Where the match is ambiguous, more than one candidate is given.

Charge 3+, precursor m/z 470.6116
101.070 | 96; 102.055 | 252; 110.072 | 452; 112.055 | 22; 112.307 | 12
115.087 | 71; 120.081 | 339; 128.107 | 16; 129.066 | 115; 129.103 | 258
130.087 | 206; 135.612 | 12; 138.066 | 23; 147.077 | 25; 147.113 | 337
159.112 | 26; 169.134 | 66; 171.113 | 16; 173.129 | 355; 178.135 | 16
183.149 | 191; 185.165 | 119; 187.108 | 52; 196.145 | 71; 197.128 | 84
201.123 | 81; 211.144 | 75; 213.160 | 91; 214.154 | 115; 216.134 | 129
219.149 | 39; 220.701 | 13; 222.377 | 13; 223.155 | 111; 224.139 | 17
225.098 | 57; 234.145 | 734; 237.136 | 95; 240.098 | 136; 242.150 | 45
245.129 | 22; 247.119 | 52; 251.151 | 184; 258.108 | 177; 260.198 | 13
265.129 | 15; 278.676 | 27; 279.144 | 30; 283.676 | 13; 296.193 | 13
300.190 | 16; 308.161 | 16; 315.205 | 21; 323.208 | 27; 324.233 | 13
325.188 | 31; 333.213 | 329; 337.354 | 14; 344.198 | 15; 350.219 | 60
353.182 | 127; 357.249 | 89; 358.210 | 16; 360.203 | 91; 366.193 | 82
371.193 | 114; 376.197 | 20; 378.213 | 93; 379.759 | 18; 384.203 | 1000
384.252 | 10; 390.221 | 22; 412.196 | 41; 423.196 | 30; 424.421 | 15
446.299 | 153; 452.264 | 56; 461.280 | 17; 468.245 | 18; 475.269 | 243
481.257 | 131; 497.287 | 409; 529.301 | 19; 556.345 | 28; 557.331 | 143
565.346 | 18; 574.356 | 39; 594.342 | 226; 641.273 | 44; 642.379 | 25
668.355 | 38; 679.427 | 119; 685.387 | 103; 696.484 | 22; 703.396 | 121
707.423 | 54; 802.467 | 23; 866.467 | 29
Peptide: FVHLPIEQIVSK (prob. 0.99)
Error: +3.6 ppm
Matched intensity: 75%
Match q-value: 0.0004
From protein: ATP-dependent 6-phosphofructokinase (pfk, S6A5C1)
Interpreted peaks:
m/z 101.070: Q immonium
m/z 102.055: E immonium
m/z 110.072: H immonium
m/z 120.081: F immonium
m/z 129.103: y1-18
m/z 130.087: y1-17
m/z 147.113: y1
m/z 159.112: internal VS-28
m/z 183.149: internal LP-28
m/z 185.165: internal IV-28
m/z 187.108: internal VS
m/z 211.144: internal LP
m/z 213.160: internal IV
m/z 214.154: internal QI-28
m/z 216.134: y2-18
m/z 219.149: a2
m/z 223.155: internal HL-28
m/z 234.145: y2
m/z 237.136: internal VH
m/z 240.098: internal EQ-18
m/z 242.150: internal QI
m/z 251.151: internal HL
m/z 258.108: internal EQ
m/z 278.676: y5-18^2
m/z 300.190: internal IVS
m/z 315.205: y3-18
m/z 333.213: y3
m/z 350.219: internal VHL
m/z 353.182: internal IEQ-18
m/z 366.193: b3-18
m/z 371.193: internal IEQ
m/z 384.203: b3
m/z 446.299: y4
m/z 468.245: internal PIEQ
m/z 497.287: b4
m/z 556.345: y5-18
m/z 557.331: y5-17
m/z 574.356: y5
m/z 594.342: b5
m/z 679.427: a6
m/z 685.387: y6-18
m/z 703.396: y6
m/z 707.423: b6

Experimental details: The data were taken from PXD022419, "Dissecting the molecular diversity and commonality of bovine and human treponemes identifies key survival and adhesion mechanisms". Proteins were cut into peptides with trypsin. Tandem mass spectra were obtained on Q Exactive.